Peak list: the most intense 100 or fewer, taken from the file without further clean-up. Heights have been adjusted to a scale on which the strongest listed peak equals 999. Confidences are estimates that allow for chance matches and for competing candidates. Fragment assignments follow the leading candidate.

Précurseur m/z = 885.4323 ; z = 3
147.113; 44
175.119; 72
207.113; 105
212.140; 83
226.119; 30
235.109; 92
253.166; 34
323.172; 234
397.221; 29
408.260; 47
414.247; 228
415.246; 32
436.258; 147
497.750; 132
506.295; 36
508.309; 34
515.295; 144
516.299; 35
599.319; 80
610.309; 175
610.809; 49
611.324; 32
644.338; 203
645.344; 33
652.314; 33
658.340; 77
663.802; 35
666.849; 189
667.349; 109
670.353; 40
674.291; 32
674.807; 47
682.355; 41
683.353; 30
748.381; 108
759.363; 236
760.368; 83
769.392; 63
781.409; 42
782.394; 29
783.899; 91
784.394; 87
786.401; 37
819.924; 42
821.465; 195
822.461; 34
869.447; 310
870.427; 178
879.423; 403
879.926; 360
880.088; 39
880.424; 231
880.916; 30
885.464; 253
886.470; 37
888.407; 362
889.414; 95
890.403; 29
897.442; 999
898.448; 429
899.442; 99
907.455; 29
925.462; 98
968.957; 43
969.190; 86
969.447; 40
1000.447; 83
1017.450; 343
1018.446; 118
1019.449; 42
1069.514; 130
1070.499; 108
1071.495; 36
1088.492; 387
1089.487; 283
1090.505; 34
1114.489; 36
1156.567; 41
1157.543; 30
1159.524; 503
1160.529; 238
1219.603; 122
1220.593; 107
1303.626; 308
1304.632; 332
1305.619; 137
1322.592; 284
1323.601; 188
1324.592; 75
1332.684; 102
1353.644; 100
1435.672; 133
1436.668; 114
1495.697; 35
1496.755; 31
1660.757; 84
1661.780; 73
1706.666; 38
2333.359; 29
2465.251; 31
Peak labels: 175.119 y1, 207.113 YA-CO internal, 226.119 QP internal, 235.109 YA internal, 253.166 b2-NH3, 323.172 QPP internal, 397.221 y4-NH3, 414.247 y4, 436.258 PPQL internal, 497.750 b9++, 515.295 y5, 516.299 y5 M+1, 599.319 PPQLY internal, 610.309 b11++, 610.809 b11++ M+1, 644.338 y6, 645.344 y6 M+1, 658.340 b12-NH3++, 666.849 b12++, 667.349 b12++ M+1, 670.353 PPQLYA internal, 682.355 b6, 683.353 b6 M+1, 748.381 b13++, 759.363 y7, 760.368 y7 M+1, 769.392 b7, 783.899 b14++, 784.394 b14++ M+1, 869.447 a8, 870.427 y16-H2O++, 879.423 y16++, 879.926 y16++ M+1, 880.424 y16++ M+2, 888.407 y8, 889.414 y8 M+1, 897.442 b8, 898.448 b8 M+1, 1017.450 y9, 1018.446 y9 M+1, 1019.449 y9 M+2, 1070.499 b19++, 1088.492 y10, 1089.487 y10 M+1, 1159.524 y11, 1160.529 y11 M+1, 1219.603 b11, 1322.592 y12, 1323.601 y12 M+1, 1332.684 b12, 1435.672 y13, 1436.668 y13 M+1
Assignment: IRGPEESQPPQLYAAEEDETPAAR, secure
Formula: C113H176N32O42 | Error: +4.9 ppm | Bond coverage: 15 of 23 | Precursor neutral mass: 2653.275 Da

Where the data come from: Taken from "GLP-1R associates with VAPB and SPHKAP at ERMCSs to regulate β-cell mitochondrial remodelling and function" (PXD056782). Sample origin: Rattus norvegicus. The digest was prepared with trypsin. These are HCD spectra acquired on Q Exactive.